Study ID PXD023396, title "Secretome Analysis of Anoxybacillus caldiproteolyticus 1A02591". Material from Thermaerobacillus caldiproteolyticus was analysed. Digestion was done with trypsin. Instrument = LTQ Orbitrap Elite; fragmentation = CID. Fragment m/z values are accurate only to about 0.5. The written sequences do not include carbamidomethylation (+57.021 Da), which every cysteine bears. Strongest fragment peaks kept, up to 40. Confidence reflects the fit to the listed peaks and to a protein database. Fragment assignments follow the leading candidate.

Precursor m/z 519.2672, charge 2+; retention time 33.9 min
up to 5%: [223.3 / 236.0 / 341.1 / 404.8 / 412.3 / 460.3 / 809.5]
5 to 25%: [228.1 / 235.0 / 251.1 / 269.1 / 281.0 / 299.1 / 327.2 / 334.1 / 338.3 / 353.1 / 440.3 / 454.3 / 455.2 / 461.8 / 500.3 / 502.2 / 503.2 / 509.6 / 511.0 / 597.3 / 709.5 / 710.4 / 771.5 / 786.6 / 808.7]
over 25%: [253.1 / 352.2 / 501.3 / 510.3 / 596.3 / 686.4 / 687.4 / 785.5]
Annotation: y(4) at 460.3; y(6) at 686.4; y(7) at 785.5; y(8)^2 at 461.8; b(2) at 253.1; b(3) at 352.2; b(2)-H2O at 235.0; b(3)-H2O at 334.1; prec-H2O^2 at 510.3; b(3) isotope at 353.1; y(6) isotope at 687.4; y(7) isotope at 786.6
Best match: DHVPELAEK
Confidence in the match: 0.98
PTMs: none | Intensity explained: 54% | Precursor neutral mass: 1036.520 Da | Stretches of unproven order: P4-E5, L6-K9